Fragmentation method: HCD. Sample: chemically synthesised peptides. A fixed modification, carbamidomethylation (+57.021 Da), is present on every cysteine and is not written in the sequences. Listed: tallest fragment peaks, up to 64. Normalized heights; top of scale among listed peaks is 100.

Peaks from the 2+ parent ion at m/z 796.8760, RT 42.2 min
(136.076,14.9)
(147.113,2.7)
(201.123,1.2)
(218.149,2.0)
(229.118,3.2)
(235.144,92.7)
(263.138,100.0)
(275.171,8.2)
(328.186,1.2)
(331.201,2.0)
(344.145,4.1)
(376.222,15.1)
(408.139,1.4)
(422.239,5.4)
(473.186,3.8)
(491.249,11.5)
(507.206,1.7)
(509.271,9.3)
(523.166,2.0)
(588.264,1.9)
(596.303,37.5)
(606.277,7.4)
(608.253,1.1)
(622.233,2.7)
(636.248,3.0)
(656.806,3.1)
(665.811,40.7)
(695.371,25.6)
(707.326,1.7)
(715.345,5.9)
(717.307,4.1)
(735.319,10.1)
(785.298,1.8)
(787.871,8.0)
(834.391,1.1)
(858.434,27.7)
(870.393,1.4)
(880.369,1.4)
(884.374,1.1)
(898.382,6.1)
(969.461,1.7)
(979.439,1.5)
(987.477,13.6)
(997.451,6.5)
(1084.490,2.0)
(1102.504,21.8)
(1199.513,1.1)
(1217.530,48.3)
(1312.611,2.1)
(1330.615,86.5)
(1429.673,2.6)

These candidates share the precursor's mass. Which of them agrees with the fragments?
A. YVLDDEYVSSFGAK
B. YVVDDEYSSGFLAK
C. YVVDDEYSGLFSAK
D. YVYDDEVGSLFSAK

A (YVLDDEYVSSFGAK). Looking at matched b and y ions, we get 23 for A, 8 for B, 8 for C and 9 for D.

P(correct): 99%
Fragment ions: 263.14 b2, 235.14 a2, 1330.62 y12, 1217.53 y11, 665.81 y12^2, 596.30 y6, 858.43 y8, 695.37 y7, 1102.50 y10, 376.22 b3, 136.08 imm. Y, 987.48 y9, 491.25 b4, 735.32 b6, 509.27 y5, 275.17 y3, 787.87 prec-18^2, 606.28 b5, 997.45 b8, 898.38 b7, 715.35 y13^2, 422.24 y4, 717.31 b6-18, 344.15 int. LDD, 473.19 int. LDDE, 229.12 int. LD, 656.81 y12-18^2, 147.11 y1, 1429.67 y13, 1312.61 y12-18, 523.17 int. DDEY, 218.15 y2, 1084.49 b9, 588.26 b5-18, 507.21 int. DEYV, 707.33 a6, 969.46 y9-18, 979.44 b8-18, 870.39 a7, 408.14 int. DEY, 880.37 b7-18, 328.19 int. VLD, 201.12 y2-17, 1199.51 y11-18